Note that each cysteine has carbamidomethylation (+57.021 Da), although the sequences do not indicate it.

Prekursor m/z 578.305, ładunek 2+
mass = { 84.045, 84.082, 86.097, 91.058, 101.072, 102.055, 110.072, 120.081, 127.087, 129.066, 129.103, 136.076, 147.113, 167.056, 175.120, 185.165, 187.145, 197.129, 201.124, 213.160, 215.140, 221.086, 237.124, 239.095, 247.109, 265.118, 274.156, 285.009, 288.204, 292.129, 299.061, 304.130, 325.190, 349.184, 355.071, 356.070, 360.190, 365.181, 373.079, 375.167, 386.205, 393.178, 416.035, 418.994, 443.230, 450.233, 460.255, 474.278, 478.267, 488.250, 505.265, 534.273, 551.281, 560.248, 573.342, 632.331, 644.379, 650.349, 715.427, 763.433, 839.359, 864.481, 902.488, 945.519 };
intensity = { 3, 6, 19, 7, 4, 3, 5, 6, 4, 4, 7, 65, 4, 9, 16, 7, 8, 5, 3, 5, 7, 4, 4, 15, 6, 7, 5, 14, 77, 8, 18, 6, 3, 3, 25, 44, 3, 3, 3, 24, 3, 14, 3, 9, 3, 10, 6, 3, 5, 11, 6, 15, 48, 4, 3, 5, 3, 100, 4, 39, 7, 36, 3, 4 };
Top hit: AGYTIVTTSSR
Certainty: 99%
Other contenders: none
Modified residues: none; Chemical formula: C49H82N14O18; Theoretical neutral mass: 1154.5932 Da; Explained intensity: 58%; Bonds covered: 8 of 10; Observed mass: 1154.595 Da; Order not fixed by the main ion series: A1-G2
Interpreted peaks:
  86.097 Imm-L/I
  101.072 a2
  129.066 b2
  136.076 Imm-Y
  175.120 y1
  185.165 internal IV-CO
  187.145 internal TI-CO
  197.129 internal TI-H2O
  201.124 internal VT
  213.160 internal IV
  215.140 internal TI
  237.124 internal YT-CO
  247.109 internal YT-H2O
  265.118 internal YT
  292.129 b3
  349.184 y3
  365.181 a4
  375.167 b4-H2O
  393.178 b4
  450.233 y4
  488.250 b5-H2O
  534.273 y10-NH3(2+)
  551.281 y5
  650.349 y6
  763.433 y7
  864.481 y8

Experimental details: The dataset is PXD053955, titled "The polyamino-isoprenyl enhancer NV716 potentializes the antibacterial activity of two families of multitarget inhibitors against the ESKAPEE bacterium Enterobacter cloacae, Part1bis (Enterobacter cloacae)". The analysed material came from Enterobacter cloacae. Conditions of this sample: strain: ATCC 23355; material: cell lysate; extract: streptavidin enrichment of click-labelled proteins. Proteolysis was carried out with trypsin. Mass spectrometer: Q Exactive Plus. Where isotope peaks gave a fragment's charge, it was converted to its singly charged m/z.